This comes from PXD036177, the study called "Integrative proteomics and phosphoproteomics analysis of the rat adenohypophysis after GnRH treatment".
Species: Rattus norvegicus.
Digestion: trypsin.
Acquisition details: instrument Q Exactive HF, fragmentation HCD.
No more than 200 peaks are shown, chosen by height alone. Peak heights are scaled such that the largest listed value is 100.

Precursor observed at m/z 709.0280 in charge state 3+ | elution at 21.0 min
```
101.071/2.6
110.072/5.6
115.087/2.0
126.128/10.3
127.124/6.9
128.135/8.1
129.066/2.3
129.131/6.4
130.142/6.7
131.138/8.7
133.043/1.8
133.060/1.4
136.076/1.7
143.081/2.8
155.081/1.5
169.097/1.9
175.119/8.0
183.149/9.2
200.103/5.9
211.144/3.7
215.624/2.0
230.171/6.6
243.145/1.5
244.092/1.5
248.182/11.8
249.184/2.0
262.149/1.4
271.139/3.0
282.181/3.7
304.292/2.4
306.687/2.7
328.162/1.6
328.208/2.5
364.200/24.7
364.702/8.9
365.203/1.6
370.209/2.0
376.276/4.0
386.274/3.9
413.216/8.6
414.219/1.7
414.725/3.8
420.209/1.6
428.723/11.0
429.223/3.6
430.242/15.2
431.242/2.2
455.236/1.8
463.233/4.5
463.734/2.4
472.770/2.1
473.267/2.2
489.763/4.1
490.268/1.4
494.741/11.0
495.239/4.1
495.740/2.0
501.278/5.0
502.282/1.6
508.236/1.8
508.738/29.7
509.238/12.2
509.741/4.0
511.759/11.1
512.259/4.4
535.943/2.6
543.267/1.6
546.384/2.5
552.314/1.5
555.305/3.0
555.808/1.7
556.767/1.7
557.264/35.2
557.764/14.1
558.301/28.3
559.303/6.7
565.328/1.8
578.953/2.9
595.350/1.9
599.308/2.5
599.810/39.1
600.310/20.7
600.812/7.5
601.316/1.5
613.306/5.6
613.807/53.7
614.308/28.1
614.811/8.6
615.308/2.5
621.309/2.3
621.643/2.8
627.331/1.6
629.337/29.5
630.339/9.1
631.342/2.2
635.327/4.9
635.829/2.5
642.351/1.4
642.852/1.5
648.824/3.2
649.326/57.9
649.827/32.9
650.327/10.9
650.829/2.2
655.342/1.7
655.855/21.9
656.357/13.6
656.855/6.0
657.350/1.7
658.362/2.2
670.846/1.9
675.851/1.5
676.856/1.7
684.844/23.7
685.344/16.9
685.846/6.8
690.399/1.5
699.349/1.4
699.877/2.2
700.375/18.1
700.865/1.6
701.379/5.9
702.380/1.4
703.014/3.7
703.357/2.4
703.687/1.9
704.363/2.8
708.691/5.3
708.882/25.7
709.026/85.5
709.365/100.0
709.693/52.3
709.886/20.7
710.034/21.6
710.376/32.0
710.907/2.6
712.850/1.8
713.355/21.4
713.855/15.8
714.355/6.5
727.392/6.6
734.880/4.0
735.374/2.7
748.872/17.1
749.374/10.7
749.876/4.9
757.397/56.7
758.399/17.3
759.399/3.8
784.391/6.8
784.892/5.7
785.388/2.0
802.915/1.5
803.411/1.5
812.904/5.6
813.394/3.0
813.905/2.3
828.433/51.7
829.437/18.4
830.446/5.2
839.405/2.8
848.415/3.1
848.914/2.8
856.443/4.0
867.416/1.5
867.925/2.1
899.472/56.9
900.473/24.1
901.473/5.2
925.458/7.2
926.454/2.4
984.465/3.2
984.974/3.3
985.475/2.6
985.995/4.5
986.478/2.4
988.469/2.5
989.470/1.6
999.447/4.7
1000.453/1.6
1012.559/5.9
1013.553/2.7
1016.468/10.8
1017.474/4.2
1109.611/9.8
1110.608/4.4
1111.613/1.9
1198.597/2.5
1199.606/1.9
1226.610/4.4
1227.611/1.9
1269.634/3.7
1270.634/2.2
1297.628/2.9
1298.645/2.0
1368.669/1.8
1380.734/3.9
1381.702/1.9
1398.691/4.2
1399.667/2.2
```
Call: (tmt)-RPEDEC(cam)PIAAGAAGAPASR
Conf.: 0.99
Modified residues: a TMT 6/10/11-plex tag on the N-terminus and carbamidomethylation on C6
Formula: C85[13C]4H146N27[15N]O30S
Calculated monoisotopic mass: 2124.0585 Da
Bond coverage: 16 of 18
From protein: PRKC apoptosis WT1 regulator protein (Pawr, Q62627)
Species: Rattus norvegicus
Assigned peaks: 709.365 [prec 3+ M+1], 709.026 [prec 3+], 649.326 [b9 2+], 899.472 [y11], 757.397 [y9], 613.807 [b8 2+], 709.693 [prec 3+ M+2], 828.433 [y10], 557.264 [b7 2+], 649.827 [b9 2+ M+1], 508.738 [b6 2+], 629.337 [y7], 558.301 [y6], 614.308 [b8 2+ M+1], 364.200 [b4 2+], 900.473 [y11 M+1], 684.844 [b10 2+], 710.034 [prec 3+ M+3], 713.355 [b11 2+], 829.437 [y10 M+1], 700.375 [y8], 758.399 [y9 M+1], 748.872 [b12 2+], 685.344 [b10 2+ M+1], 713.855 [b11 2+ M+1], 430.242 [y4], 557.764 [b7 2+ M+1], 509.238 [b6 2+ M+1], 428.723 [b5 2+], 650.327 [b9 2+ M+2], 1016.468 [b6], 749.374 [b12 2+ M+1], 126.128 [reporter ion], 1109.611 [y13], 183.149 [int. PI-CO], 630.339 [y7 M+1], 364.702 [b4 2+ M+1], 131.138 [reporter ion], 614.811 [b8 2+ M+2], 413.216 [y4-NH3], 128.135 [reporter ion], 175.119 [y1], 127.124 [reporter ion], 685.846 [b10 2+ M+2], 784.391 [b13 2+], 559.303 [y6 M+1], 130.142 [reporter ion], 727.392 [b4], 230.171 [intact tag], 714.355 [b11 2+ M+2], 129.131 [reporter ion], 1012.559 [y12], 200.103 [int. AAG], 701.379 [y8 M+1], 784.892 [b13 2+ M+1], 812.904 [b14 2+], 901.473 [y11 M+2], 830.446 [y10 M+2], 501.278 [y5], 749.876 [b12 2+ M+2], 635.327 [y14 2+], 999.447 [b6-NH3], 1110.608 [y13 M+1], 1226.610 [b8], 1398.691 [y15], 1017.474 [b6 M+1], 856.443 [b5], 509.741 [b6 2+ M+2], 386.274 [b1], 759.399 [y9 M+2], 414.725 [y10 2+], 282.181 [int. PIA], 211.144 [int. PI], 1269.634 [y14], 429.223 [b5 2+ M+1], 848.415 [b15 2+], 271.139 [y6-NH3 2+], 555.305 [y13 2+], 143.081 [int. AA], 839.405 [b5-NH3], 848.914 [b15 2+ M+1], 1013.553 [y12 M+1], 306.687 [b3 2+], 101.071 [int. AG-CO], 988.469 [a6], 615.308 [b8 2+ M+3], 635.829 [y14 2+ M+1], 703.357 [prec-NH3 3+], 129.066 [int. AG], 431.242 [y4 M+1], 650.829 [b9 2+ M+3], 631.342 [y7 M+2], 1270.634 [y14 M+1], 115.087 [int. AA-CO], 215.624 [y4 2+], 785.388 [b13 2+ M+2], 1227.611 [b8 M+1], 703.687 [prec-NH3 3+ M+1], 1111.613 [y13 M+2], 169.097 [int. AP], 1368.669 [b10], 133.043 [imm. C(cam)], 414.219 [y4-NH3 M+1], 555.808 [y13 2+ M+1], 502.282 [y5 M+1], 1000.453 [b6-NH3 M+1], 989.470 [a6 M+1], 420.209 [b5-NH3 2+], 365.203 [b4 2+ M+2], 262.149 [y2], 702.380 [y8 M+2]